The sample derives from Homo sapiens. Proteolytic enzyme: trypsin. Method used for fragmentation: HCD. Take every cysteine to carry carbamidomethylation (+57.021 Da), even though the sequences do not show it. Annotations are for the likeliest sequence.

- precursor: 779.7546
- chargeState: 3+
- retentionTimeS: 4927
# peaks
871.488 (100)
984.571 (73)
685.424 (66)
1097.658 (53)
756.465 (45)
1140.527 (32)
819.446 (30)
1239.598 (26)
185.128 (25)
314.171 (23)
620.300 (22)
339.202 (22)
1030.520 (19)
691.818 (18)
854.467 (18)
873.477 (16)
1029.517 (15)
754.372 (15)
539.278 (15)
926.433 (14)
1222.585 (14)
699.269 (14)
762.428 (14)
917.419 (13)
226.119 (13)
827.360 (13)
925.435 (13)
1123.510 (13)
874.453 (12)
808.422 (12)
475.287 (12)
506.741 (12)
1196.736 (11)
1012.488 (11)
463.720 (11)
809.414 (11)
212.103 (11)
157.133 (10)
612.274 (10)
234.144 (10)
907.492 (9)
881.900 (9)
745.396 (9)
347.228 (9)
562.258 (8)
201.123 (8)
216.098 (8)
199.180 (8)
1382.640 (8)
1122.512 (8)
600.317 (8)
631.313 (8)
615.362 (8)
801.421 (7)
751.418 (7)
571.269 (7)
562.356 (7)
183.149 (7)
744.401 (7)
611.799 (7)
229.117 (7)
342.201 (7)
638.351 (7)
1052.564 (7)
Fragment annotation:
y2+ +SK 234.144
y3+ +L 347.228
y4+ +Q 475.287
y6+ +PI 685.424
y7+ +A 756.465
y8+ +D 871.488
y9+ +L 984.571
y10+ +L 1097.658
y11+ +V 1196.736
b2+ +LA 185.128
b3+ +E 314.171
b5+ +PQ 539.278
b7+ +SQ 754.372
b9+ +GN 925.435
b11+ +SQ 1140.527
b12+ +V 1239.598
y8-NH3+ 854.467
b11-H2O+ 1122.512
b11-NH3+ 1123.510
a2+ 157.133
int(LS) 201.123
int(QS) 216.098
int(PQ) 226.119
int(LD) 229.117
int(PIQ) 339.202
int(LLD) 342.201
int(PQSQGN) 612.274
b9+ isotope 926.433
Proposed peptide: LAEPQSQGNSQVLLDAPIQLSK with an M+1 precursor
Estimated confidence: 90%
Not ruled out: none close
Mods: none
Explained intensity: 62%
Source protein: ATP-binding cassette sub-family F member 3 (ABCF3, Q9NUQ8)
Taxon: Homo sapiens
Neutral mass: 2336.242 Da (M+1 peak)
Order taken from the database: L1-A2, P4-Q5, S6-Q7, G8-N9, S10-Q11, P17-I18, S21-K22